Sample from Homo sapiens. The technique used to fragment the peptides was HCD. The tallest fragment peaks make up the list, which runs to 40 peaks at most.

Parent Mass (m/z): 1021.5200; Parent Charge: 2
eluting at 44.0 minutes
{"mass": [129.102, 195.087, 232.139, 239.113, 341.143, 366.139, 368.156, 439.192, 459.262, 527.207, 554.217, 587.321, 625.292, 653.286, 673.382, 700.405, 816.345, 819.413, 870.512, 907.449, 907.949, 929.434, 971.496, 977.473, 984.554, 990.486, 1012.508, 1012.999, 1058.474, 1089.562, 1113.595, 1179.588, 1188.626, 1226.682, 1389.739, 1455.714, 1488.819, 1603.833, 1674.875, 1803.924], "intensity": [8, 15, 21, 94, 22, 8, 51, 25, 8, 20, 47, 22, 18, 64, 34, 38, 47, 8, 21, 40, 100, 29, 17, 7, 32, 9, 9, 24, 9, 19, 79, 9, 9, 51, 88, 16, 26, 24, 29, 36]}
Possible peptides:
* THEADVYIENGIIQQVGR (99%)
Modifications: none; Calculated monoisotopic mass: 2041.0229 Da; Mass error: +1.3 ppm; Intensity explained: 74%; Taxon: Homo sapiens; Measured neutral mass: 2041.025 Da; Order not shown by the fragments: T1-H2, G11-I12, Q15-V16, G17-R18
Peak identities: b2 239.113 | y12 1389.739 | y10 1113.595 | b6 653.286 | b3 368.156 | y11 1226.682 | b5 554.217 | b7 816.345 | y6 700.405 | y16 1803.924 | y9 984.554 | b8 929.434 | y15 1674.875 | y13 1488.819 | b4 439.192 | y14 1603.833 | precursor-NH3^2+ 1012.999 | y5 587.321 | y2 232.139 | y8 870.512 | a6 625.292 | b13 1455.714 | precursor-H2O^2+ 1012.508 | b9 1058.474 | y4 459.262